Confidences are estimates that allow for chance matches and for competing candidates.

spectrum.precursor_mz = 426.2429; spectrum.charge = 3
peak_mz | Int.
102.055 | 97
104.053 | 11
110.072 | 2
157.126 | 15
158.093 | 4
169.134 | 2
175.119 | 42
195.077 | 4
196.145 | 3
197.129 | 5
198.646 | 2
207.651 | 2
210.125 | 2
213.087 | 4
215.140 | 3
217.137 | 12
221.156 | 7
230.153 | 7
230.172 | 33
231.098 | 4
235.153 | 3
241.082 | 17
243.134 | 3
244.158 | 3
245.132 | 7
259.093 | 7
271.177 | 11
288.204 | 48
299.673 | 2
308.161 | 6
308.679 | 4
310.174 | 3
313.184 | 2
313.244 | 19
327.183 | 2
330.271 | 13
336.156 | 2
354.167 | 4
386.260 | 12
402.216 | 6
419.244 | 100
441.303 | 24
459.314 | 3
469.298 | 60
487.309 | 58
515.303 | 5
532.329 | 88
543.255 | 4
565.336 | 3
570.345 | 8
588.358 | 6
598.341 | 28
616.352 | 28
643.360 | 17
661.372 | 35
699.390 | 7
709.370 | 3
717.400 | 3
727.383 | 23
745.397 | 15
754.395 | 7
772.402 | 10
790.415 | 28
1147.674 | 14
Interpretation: EK[TMT6plex]EELMLR
Chance of being right: 99%
Alternative assignments: none in contention
Chemical formula: C52[13C]4H98N13[15N]O17S
Theoretical neutral mass: 1275.7060 Da
Precursor error: +0.7 ppm
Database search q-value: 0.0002
Protein match: Ezrin (Ezr, P26040)
Residues: 343-350
Precursor neutral mass: 1275.707 Da
Order not fixed by the main ion series: none
Fragment matches:
* 175.119 = y1+
* 288.204 = y2+
* 419.244 = y3+
* 210.125 = y3++
* 532.329 = y4+
* 661.372 = y5+
* 790.415 = y6+
* 1147.674 = y7+
* 487.309 = b2+
* 244.158 = b2++
* 616.352 = b3+
* 308.679 = b3++
* 745.397 = b4+
* 158.093 = y1-NH3+
* 271.177 = y2-NH3+
* 402.216 = y3-NH3+
* 515.303 = y4-NH3+
* 643.360 = y5-H2O+
* 772.402 = y6-H2O+
* 565.336 = y7-H2O++
* 469.298 = b2-H2O+
* 235.153 = b2-H2O++
* 598.341 = b3-H2O+
* 299.673 = b3-H2O++
* 727.383 = b4-H2O+
* 102.055 = a1+
* 459.314 = a2+
* 588.358 = a3+
* 717.400 = a4+
* 215.140 = internal EL-CO
* 217.137 = internal LM-CO
* 231.098 = internal EE-CO
* 241.082 = internal EE-H2O
* 243.134 = internal EL
* 245.132 = internal LM
* 259.093 = internal EE
* 104.053 = imm M
* 230.172 = intact tag

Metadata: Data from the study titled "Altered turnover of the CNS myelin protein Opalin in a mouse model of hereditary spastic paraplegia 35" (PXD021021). Species: Mus musculus. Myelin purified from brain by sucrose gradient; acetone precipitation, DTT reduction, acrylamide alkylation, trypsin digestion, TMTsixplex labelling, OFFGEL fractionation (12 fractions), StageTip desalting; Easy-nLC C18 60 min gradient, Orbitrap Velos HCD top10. Proteins were cut into peptides with trypsin. Which instrument? LTQ Orbitrap Velos. Note that fragments of known charge are reported as if singly charged.